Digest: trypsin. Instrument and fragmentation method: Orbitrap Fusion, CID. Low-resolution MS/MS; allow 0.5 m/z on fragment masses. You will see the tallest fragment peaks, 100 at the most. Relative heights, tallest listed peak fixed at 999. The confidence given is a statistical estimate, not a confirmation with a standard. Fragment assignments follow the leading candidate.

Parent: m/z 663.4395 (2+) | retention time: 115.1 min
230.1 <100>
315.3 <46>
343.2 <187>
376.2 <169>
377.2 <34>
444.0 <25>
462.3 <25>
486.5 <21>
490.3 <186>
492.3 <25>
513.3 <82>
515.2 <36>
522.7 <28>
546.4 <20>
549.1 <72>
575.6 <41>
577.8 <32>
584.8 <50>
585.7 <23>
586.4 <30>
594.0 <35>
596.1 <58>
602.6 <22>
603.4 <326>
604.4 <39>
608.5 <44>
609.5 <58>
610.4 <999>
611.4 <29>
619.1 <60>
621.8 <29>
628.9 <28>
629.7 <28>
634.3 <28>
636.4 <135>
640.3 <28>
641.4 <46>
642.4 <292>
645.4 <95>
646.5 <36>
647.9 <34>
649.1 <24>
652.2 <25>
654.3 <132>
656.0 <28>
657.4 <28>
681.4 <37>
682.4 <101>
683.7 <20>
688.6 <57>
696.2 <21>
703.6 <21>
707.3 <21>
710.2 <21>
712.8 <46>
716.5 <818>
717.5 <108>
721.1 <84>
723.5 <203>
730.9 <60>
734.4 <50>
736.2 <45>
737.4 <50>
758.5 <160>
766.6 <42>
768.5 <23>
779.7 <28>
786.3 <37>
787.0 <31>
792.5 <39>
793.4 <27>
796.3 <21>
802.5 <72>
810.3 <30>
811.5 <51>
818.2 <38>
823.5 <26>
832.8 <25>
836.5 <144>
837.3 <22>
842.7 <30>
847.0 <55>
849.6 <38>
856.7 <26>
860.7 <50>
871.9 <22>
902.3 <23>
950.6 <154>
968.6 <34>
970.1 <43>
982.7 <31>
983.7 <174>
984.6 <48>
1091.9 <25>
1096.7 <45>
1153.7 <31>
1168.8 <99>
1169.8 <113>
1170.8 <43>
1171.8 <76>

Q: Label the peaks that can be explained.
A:
mz,ion
376.2,y1 +K(+229.16)
513.3,y2 +H
610.4,y3 +P
723.5,y4 +L
836.5,y5 +L
983.7,y6 +F
343.2,b1 +(+229.16)-L
490.3,b2 +F
603.4,b3 +L
716.5,b4 +L
950.6,b6 +PH
315.3,a1
462.3,a2
654.3,p-H2O^2+
377.2,y1 isotope
604.4,b3 isotope
611.4,y3 isotope
717.5,b4 isotope
984.6,y6 isotope

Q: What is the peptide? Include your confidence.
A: (+229.16)-LFLLPHK(+229.16)
Conf.: secure, 99%

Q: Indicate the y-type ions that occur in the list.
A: y1, y2, y3, y4, y5 and y6.

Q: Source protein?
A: FACT complex subunit SSRP1 (SSRP1, Q08945), residues 242 to 248.

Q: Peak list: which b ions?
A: b1, b2, b3, b4 and b6.

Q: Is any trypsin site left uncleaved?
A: No, none.